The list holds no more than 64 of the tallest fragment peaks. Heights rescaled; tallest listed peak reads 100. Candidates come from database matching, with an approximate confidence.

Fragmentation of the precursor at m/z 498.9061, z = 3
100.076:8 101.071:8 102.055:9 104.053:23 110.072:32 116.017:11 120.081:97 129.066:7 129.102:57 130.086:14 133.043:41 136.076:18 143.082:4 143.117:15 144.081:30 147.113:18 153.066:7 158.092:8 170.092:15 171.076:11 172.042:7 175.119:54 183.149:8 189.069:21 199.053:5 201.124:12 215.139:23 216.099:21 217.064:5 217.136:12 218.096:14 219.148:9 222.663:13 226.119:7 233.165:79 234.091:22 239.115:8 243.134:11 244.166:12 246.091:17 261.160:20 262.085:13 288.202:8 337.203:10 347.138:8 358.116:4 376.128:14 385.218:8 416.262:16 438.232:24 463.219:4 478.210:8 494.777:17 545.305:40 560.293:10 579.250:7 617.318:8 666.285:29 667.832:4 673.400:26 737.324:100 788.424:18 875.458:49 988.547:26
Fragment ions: y1+ +R 175.119, y2+ +L 288.202, y3+ +Q 416.262, y4+ +E 545.305, y5+ +K 673.400, y5++ 337.203, y6+ +D 788.424, y7+ +S 875.458, y7++ 438.232, y8+ +L 988.547, y8++ 494.777, y9++ +M 560.293, y10++ +N 617.318, y11++ +T 667.832, b2+ +C(cam)T 262.085, b3+ +N 376.128, y1-NH3+ 158.092, b3-H2O+ 358.116, a1+ 133.043, a2+ 234.091, int TNM 347.138, immonium Q 101.071, immonium E 102.055, immonium M 104.053
Interpretation: C(cam)TNMLSDKEQLR - near certain
Chemical formula: C59H103N19O22S2
Error: -0.1 ppm
Intensity explained: 36%
Backbone bonds with an ion: 11 of 11
Taxon: Homo sapiens
Residues the ladder does not order: none

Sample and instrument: Organism: Homo sapiens. Sample details: material: liver tissue; method: LC-MS/MS, Q Exactive HF. Fragmentation mode: HCD.